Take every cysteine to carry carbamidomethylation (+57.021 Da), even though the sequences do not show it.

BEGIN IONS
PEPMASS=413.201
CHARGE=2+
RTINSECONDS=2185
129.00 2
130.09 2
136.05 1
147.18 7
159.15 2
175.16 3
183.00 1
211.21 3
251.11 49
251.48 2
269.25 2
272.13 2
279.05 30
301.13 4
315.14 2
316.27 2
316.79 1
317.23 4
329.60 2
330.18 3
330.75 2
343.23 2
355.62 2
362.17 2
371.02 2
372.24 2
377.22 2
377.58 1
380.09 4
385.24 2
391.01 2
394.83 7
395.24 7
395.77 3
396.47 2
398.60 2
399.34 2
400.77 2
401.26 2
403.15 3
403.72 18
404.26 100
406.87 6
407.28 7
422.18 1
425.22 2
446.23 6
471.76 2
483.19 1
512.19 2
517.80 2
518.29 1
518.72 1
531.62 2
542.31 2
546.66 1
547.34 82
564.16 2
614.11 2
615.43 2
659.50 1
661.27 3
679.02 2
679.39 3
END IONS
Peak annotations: 147.18 = y1 | 317.23 = y3 | 446.23 = y4 | 547.34 = y5 | 279.05 = b2 | 380.09 = b3 | 679.39 = b6 | 661.27 = b6-H2O | 251.11 = a2 | 404.26 = p-H2O++
Proposed peptide: DYTEGIK 0.98
Mods: none; Calculated monoisotopic mass: 824.3916 Da; Matched intensity: 67%; Bonds covered: 4 of 6; Residues the ladder does not order: D1-Y2, G5-I6

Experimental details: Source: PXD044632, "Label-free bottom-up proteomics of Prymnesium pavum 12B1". Sample species: Prymnesium parvum. Lyophilized cells lysed in urea/SDS buffer, sonicated, reduced (DTT), alkylated (IAA), trypsin digested; nanoLC C18 (150 mm) 183-min gradient, Orbitrap Fusion positive mode, data-dependent HCD with ion-trap MS2. Conditions of this sample: strain: 12B1; material: lyophilized cell pellet; extract: tryptic peptides (urea/SDS lysate). Enzyme: trypsin. Instrument used: Orbitrap Fusion. Fragmentation used: CID. MS2 resolution: low (0.5 m/z tolerance).